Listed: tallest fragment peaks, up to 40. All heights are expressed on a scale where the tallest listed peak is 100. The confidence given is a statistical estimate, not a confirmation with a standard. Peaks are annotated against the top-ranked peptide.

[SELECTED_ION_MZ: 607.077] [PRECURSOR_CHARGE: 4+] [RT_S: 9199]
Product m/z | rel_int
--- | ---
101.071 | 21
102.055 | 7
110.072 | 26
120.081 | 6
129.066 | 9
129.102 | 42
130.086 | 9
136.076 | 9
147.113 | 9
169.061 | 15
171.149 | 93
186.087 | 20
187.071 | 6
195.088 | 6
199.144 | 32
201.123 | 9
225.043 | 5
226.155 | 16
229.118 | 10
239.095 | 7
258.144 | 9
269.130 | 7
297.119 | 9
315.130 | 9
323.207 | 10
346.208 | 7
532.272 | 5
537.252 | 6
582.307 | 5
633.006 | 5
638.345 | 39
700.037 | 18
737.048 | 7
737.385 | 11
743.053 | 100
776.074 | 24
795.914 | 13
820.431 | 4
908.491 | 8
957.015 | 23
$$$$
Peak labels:
147.113 → y1
346.208 → y3
532.272 → y5
795.914 → y14++
908.491 → y16++
957.015 → y17++
638.345 → y17+++
700.037 → y19+++
743.053 → y20+++
776.074 → y21+++
582.307 → y21++++
199.144 → b2
129.102 → y1-H2O
130.086 → y1-NH3
258.144 → y2-NH3
171.149 → a2
169.061 → internal EG-H2O
186.087 → internal GQ
187.071 → internal EG
195.088 → internal HG
201.123 → internal VE-CO
226.155 → internal PK
229.118 → internal VE
297.119 → internal EGQ-H2O
315.130 → internal EGQ
323.207 → internal PPK
101.071 → imm(Q)
102.055 → imm(E)
110.072 → imm(H)
Best match: VVEGQPPKPEDRPTIIHGEAQK - 0.90
Modified residues: none
Theoretical neutral mass: 2424.2761 Da
Cleavages seen: 9 of 21
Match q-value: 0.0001

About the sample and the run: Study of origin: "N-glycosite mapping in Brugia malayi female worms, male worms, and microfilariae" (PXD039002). Sample species: Brugia malayi. Experimental condition: material: whole worms; time: adult male; treatment: PNGase F deglycosylation in 18O water; extract: total tryptic peptides (no enrichment). The digestion used trypsin. For these measurements the instrument was Q Exactive.